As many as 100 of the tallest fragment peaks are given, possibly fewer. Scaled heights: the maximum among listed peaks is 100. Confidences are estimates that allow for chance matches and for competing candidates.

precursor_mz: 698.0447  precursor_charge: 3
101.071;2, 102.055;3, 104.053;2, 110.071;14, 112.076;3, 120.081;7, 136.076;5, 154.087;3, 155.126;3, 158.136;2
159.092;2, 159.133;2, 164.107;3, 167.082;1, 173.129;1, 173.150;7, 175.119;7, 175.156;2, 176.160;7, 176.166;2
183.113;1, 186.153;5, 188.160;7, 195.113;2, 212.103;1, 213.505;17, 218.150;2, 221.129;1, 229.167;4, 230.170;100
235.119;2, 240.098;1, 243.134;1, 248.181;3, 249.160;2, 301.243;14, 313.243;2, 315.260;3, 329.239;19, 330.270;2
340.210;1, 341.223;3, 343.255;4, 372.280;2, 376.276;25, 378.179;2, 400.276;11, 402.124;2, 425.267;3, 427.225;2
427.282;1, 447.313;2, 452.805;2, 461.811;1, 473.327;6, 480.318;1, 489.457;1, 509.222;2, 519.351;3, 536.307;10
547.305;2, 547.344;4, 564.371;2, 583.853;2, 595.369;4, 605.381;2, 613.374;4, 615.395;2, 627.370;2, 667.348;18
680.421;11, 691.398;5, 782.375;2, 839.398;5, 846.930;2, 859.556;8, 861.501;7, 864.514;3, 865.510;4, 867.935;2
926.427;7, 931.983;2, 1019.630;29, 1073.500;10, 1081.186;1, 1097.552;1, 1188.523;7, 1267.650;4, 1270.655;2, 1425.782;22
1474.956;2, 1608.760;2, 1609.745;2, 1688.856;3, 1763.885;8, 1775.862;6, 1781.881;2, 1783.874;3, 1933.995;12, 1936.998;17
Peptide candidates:
* [TMT6plex]-VAFK[TMT6plex]DFSGDMC[Carbamidomethyl]K[TMT6plex], 99%
Modifications: a TMT 6/10/11-plex tag on the N-terminus, a TMT 6/10/11-plex tag on K4, carbamidomethylation on C11 and a TMT 6/10/11-plex tag on K12; Theoretical neutral mass: 2091.1102 Da; Matched intensity: 54%; Cleavages seen: 11 of 11; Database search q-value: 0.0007; Species: Homo sapiens; Precursor neutral mass: 2091.112 Da; Residues the ladder does not order: none
Ion assignments: {"104.053": "imm M", "120.081": "imm F", "230.170": "intact tag", "301.243": "a1", "329.239": "b1", "372.280": "a2", "376.276": "y1", "400.276": "b2", "452.805": "b4^2", "519.351": "a3", "536.307": "y2", "547.344": "b3", "583.853": "b6^2", "627.370": "b7^2", "667.348": "y3", "691.398": "int AFK[TMT6plex]D", "782.375": "y4", "839.398": "y5", "846.930": "y10^2", "926.427": "y6", "1019.630": "b5", "1073.500": "y7", "1188.523": "y8", "1425.782": "b9", "1763.885": "y11"}

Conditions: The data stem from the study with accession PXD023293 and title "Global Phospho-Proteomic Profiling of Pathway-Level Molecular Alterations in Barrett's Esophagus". The sample originates from Homo sapiens. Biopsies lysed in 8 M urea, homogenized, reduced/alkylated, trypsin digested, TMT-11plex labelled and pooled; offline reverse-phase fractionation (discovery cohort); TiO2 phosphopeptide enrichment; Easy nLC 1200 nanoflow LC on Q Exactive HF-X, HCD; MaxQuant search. Conditions of this sample: material: esophageal biopsy; multiplexed: Barrett's esophagus, paired adjacent normal and non-Barrett's control biopsies. The protease used was trypsin. The spectra were recorded on Q Exactive HF-X. Fragment m/z values are singly charged equivalents where a charge could be assigned, and as recorded otherwise.